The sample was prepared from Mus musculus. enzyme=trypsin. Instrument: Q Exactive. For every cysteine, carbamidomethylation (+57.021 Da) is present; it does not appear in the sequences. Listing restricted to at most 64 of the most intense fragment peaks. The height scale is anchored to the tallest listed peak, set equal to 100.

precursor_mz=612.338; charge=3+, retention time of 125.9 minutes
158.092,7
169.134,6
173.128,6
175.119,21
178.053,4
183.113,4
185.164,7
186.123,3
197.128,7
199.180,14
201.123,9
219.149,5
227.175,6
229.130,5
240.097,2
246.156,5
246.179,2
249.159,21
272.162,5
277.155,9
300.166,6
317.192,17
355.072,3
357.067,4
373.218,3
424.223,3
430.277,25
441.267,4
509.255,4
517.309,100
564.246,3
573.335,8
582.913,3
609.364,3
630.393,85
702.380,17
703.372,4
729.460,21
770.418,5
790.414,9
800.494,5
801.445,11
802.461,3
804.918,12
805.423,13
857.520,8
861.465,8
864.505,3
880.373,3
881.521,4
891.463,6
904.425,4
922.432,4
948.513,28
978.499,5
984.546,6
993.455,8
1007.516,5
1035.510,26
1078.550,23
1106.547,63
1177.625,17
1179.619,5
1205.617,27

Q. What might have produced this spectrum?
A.
  ILYREDTSGAVLSLAAR [99%]

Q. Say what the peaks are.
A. y1-NH3 158.092, LS-CO internal 173.128, y1 175.119, LS-H2O internal 183.113, a2 199.180, LS internal 201.123, b2 227.175, y2-NH3 229.130, y2 246.156, LY-CO internal 249.159, SLA internal 272.162, LY internal 277.155, y3-NH3 300.166, y3 317.192, y4 430.277, b9-H2O++ 509.255, y5 517.309, y6 630.393, b13++ 703.372, y7 729.460, b6 790.414, y8 800.494, y15++ 804.918, y15++ 13C 805.423, y9 857.520, y16++ 861.465, b7 891.463, a9 1007.516, b9 1035.510, a10 1078.550, b10 1106.547, a11 1177.625, b11 1205.617

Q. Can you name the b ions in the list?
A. b2, b6, b7, b9, b10, b11 and b13.

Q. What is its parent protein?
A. Nidogen-2 (Nid2, O88322), residues 122 to 138 (shared; other genes: 1).

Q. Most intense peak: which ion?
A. Identity of m/z 517.309: y5 - the last 5 residues (SLAAR), charge 1+.